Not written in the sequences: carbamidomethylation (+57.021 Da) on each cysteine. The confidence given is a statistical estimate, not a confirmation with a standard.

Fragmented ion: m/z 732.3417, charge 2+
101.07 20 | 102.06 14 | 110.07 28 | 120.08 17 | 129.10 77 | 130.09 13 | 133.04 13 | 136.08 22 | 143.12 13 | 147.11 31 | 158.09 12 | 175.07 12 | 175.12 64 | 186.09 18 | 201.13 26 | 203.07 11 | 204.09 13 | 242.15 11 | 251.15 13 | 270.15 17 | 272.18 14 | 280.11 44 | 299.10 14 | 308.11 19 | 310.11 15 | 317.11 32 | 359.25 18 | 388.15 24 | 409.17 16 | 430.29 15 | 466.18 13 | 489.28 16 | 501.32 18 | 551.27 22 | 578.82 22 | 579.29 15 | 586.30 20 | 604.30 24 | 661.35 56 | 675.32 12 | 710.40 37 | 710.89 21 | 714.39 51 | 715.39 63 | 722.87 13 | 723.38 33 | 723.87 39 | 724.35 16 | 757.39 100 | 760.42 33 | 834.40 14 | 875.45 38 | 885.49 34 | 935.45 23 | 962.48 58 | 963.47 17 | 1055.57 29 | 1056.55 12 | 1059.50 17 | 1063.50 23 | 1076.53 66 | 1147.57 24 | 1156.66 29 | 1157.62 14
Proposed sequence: DSNANSDVCAAALR, very strong, 99%
Calculated mass: 1462.6471 Da
Precursor mass error: +14.9 ppm
Matched intensity: 30%
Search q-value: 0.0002
Taxon: Homo sapiens
Precursor neutral mass: 1462.669 Da
Stretches of unproven order: D1-S2, A11-L13
Ion assignments:
101.07 20 "n/a" | 102.06 14 "n/a" | 110.07 28 "n/a" | 120.08 17 "n/a" | 129.10 77 "n/a" | 130.09 13 "n/a" | 133.04 13 "C(cam) immonium" | 136.08 22 "n/a" | 143.12 13 "n/a" | 147.11 31 "n/a" | 158.09 12 "y1-NH3+" | 175.07 12 "a2+" | 175.12 64 "y1+" | 186.09 18 "n/a" | 201.13 26 "n/a" | 203.07 11 "b2+" | 204.09 13 "n/a" | 242.15 11 "n/a" | 251.15 13 "n/a" | 270.15 17 "n/a" | 272.18 14 "n/a" | 280.11 44 "n/a" | 299.10 14 "b3-H2O+" | 308.11 19 "n/a" | 310.11 15 "n/a" | 317.11 32 "b3+" | 359.25 18 "n/a" | 388.15 24 "b4+" | 409.17 16 "n/a" | 430.29 15 "y4+" | 466.18 13 "n/a" | 489.28 16 "n/a" | 501.32 18 "y5+" | 551.27 22 "n/a" | 578.82 22 "n/a" | 579.29 15 "n/a" | 586.30 20 "n/a" | 604.30 24 "n/a" | 661.35 56 "y6+" | 675.32 12 "n/a" | 710.40 37 "n/a" | 710.89 21 "n/a" | 714.39 51 "n/a" | 715.39 63 "n/a" | 722.87 13 "n/a" | 723.38 33 "n/a" | 723.87 39 "n/a" | 724.35 16 "n/a" | 757.39 100 "n/a" | 760.42 33 "y7+" | 834.40 14 "n/a" | 875.45 38 "y8+" | 885.49 34 "n/a" | 935.45 23 "n/a" | 962.48 58 "y9+" | 963.47 17 "n/a" | 1055.57 29 "n/a" | 1056.55 12 "n/a" | 1059.50 17 "y10-NH3+" | 1063.50 23 "n/a" | 1076.53 66 "y10+" | 1147.57 24 "y11+" | 1156.66 29 "n/a" | 1157.62 14 "n/a"

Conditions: Taxon: Homo sapiens. The sample: strain: HK-2; material: cells. Protease: trypsin. Acquisition details: instrument Q Exactive, fragmentation HCD.